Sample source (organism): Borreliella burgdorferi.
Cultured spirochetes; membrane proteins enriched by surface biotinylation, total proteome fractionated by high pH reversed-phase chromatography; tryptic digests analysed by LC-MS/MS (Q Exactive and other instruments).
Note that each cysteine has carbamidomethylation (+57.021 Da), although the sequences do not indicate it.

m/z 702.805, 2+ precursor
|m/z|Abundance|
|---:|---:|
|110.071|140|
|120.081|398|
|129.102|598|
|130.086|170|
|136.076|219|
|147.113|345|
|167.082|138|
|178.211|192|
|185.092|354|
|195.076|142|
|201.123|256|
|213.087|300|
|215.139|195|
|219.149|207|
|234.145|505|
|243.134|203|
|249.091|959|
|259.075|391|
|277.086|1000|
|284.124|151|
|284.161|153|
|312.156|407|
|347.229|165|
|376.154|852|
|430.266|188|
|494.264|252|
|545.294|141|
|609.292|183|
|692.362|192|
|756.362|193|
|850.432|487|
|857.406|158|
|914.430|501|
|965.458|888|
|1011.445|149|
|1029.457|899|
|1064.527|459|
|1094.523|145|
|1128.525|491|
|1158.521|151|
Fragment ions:
imm F: 120.08
y1-H2O: 129.10
y1-NH3: 130.09
y1: 147.11
internal-IS: 201.12
b2-CH4SO: 213.09
y2: 234.15
a2: 249.09
b2-H2O: 259.08
b2: 277.09
b3-CH4SO: 312.16
y3: 347.23
b3: 376.15
y4-CH4SO: 430.27
y4: 494.26
y5-CH4SO: 545.29
y5: 609.29
y6-CH4SO: 692.36
y6: 756.36
y8-CH4SO: 850.43
y7: 857.41
y8: 914.43
y9-CH4SO: 965.46
y9-H2O: 1011.45
y9: 1029.46
y10-CH4SO: 1064.53
y10: 1128.53
Peptide call: M[Oxidation]EVDGTFDM[Oxidation]ISK (near certain)
Theoretical neutral mass: 1403.5949 Da; Intensity explained: 83%; Bond coverage: 10 of 11; Residues the ladder does not order: M1-E2